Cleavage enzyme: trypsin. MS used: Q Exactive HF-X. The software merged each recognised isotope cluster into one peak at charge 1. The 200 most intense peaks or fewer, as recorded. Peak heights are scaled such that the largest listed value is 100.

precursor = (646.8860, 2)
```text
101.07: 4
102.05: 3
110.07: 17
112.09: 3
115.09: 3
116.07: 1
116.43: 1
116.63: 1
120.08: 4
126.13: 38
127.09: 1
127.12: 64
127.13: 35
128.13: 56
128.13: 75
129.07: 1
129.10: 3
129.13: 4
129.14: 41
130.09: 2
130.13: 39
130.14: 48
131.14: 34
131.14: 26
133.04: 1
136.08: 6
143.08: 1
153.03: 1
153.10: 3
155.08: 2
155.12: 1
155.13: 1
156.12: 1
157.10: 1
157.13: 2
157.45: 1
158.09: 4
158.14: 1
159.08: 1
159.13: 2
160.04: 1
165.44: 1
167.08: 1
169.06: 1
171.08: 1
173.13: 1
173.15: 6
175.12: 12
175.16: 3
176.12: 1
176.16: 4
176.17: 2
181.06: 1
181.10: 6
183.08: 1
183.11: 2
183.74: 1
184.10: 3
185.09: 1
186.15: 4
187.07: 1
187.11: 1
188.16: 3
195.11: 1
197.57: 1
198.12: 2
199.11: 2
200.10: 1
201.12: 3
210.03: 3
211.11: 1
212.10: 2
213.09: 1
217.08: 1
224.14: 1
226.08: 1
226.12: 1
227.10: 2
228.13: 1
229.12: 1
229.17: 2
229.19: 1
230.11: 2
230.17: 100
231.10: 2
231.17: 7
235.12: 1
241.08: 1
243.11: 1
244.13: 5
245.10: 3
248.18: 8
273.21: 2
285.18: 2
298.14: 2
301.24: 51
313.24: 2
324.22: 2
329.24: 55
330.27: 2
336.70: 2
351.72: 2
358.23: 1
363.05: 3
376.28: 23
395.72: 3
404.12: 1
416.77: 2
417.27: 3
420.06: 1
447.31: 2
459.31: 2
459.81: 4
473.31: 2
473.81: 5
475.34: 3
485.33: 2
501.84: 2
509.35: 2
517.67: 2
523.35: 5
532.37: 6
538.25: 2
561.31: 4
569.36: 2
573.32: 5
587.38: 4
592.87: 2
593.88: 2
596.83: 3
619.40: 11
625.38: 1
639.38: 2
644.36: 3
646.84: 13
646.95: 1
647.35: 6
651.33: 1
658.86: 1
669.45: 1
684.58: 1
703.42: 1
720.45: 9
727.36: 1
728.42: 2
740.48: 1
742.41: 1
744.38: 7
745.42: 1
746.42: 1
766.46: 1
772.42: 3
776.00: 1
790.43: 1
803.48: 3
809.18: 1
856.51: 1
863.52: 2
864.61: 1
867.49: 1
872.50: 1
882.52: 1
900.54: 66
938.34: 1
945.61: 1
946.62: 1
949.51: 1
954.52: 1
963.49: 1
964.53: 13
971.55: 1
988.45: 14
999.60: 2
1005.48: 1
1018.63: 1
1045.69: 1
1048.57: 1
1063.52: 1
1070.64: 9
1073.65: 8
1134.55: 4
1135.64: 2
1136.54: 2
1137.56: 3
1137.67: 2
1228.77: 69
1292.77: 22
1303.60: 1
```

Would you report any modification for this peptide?
Yes, specifically a TMT 6/10/11-plex tag on the N-terminus, oxidation on M3 and a TMT 6/10/11-plex tag on K8.

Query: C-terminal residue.
Lysine [K].

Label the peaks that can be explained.
tag reporter 126.13 | tag reporter 127.12 | tag reporter 127.13 | tag reporter 128.13 | tag reporter 128.13 | tag reporter 129.13 | tag reporter 129.14 | tag reporter 130.13 | tag reporter 130.14 | tag reporter 131.14 | tag reporter 131.14 | int. SGV-H2O 226.12 | whole tag 230.17 | whole tag M+1 231.17 | int. SGV 244.13 | a1+ 301.24 | b1+ 329.24 | y5-H2O++ 351.72 | y1+ 376.28 | y2+ 475.34 | y3+ 532.37 | y4+ 619.40 | y5-NH3+ 703.42 | y5+ 720.45 | y6-CH4SO+ 803.48 | y6+ 867.49 | y7-CH4SO+ 900.54 | y7+ 964.53 | parent+ 1292.77

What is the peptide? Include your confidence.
{"[TMT6plex]-VPM[Oxidation]TSGVK[TMT6plex]": "almost certain"}

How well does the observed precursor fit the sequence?
Error -0.1 ppm vs. calculated m/z 646.8861.